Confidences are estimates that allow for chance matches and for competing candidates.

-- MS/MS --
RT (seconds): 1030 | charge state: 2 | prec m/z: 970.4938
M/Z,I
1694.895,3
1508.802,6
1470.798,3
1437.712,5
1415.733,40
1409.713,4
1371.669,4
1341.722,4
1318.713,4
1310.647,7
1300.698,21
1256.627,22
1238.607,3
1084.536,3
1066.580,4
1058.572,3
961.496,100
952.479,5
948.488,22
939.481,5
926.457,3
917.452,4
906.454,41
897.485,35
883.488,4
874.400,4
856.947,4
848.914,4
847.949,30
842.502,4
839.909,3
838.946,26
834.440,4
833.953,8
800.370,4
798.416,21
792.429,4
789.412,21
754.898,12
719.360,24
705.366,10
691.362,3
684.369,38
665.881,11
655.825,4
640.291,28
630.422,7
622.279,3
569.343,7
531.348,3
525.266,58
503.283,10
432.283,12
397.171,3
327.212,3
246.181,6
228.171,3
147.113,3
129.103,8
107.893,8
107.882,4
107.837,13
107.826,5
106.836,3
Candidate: IGRIEDATPIPHDGTTPK, carrying a sodium ion in place of a proton (+21.982 Da) at an undetermined site (0.90)
Protein's organism: Methanococcus maripaludis
Observed mass: 1938.973 Da
Fragment annotation: 147.113 -> y1, 503.283 -> y5, 640.291 -> y6, 874.400 -> y8, 1084.536 -> y10, 1256.627 -> y12, 1371.669 -> y13, 327.212 -> b3, 569.343 -> b5, 684.369 -> b6, 1066.580 -> b10, 1300.698 -> b12, 1437.712 -> b13, 719.360 -> b13^2, 848.914 -> b16^2, 129.103 -> y1-H2O, 622.279 -> y6-H2O, 1238.607 -> y12-H2O, 839.909 -> b16-H2O^2, 1409.713 -> a13, 961.496 -> precursor-H2O^2

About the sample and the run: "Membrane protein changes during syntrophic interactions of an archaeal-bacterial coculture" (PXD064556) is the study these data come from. Organisms in this study: Nitratidesulfovibrio vulgaris str. Hildenborough and Methanococcus maripaludis S2. Recorded for this sample: treatment: monoculture; material: whole cells; medium: CCMA medium, anaerobic, 37 °C; time: stationary phase. Peptides were generated by digestion with trypsin. The spectra come from Orbitrap Exploris 480, and fragmentation was by HCD.